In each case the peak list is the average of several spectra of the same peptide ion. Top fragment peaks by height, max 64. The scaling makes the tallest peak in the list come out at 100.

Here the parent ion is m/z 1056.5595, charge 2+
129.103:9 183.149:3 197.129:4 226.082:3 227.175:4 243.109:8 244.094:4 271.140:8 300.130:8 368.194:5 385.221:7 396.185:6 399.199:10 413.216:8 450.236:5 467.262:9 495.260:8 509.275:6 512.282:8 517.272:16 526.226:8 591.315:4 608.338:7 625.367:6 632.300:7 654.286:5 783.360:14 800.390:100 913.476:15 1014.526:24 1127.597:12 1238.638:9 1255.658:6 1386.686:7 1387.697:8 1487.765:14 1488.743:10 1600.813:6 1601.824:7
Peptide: VGNQLLTMQITLPADNQQK
Match probability: 99%
Close rivals: none in contention
Mods: none; Backbone bonds with an ion: 11 of 18; Stretches of unproven order: V1-N3, T7-M8, P13-A14, N16-K19
Peak annotations: 129.103 is a2, 227.175 is internal LL, 243.109 is internal NQ, 271.140 is b3, 300.130 is internal GNQ, 385.221 is y3-H2O, 399.199 is b4, 413.216 is internal GNQL, 495.260 is b5-NH3, 512.282 is b5, 517.272 is y4, 526.226 is internal PADNQ, 608.338 is b6-NH3, 625.367 is b6, 632.300 is y5, 654.286 is internal PADNQQ, 783.360 is y7-NH3, 800.390 is y7, 913.476 is y8, 1014.526 is y9, 1127.597 is y10, 1238.638 is y11-NH3, 1255.658 is y11, 1487.765 is y13, 1488.743 is y13 13C

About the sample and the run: organism=Escherichia coli. Fragmentation was carried out by HCD.